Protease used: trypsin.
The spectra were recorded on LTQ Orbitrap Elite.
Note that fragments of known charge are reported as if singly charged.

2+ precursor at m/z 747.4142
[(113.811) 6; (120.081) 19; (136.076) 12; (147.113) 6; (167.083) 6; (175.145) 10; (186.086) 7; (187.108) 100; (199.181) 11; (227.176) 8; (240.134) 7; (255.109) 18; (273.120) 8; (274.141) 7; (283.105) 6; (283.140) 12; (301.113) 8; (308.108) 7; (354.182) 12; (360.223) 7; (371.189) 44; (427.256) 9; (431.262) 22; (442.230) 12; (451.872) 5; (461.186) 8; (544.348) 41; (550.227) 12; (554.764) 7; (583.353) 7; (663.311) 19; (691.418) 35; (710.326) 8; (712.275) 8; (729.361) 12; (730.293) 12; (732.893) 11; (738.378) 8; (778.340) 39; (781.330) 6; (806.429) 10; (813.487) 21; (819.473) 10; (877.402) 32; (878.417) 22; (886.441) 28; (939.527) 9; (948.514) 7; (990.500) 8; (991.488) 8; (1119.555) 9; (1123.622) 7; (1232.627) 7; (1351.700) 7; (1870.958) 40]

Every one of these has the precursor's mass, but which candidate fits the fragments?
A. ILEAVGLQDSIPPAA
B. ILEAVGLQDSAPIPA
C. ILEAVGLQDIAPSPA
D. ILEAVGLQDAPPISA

Best fit: C
How many b and y ions does each candidate match? 4 for A, 5 for B, 9 for C and 4 for D.

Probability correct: 99%
Fragment annotation:
187.108: y2 +PA
274.141: y3 +S
371.189: y4 +P
442.230: y5 +A
227.176: b2 +IL
427.256: b4 +EA
583.353: b6 +VG
939.527: b9 +LQD
1123.622: b11 +IA
199.181: a2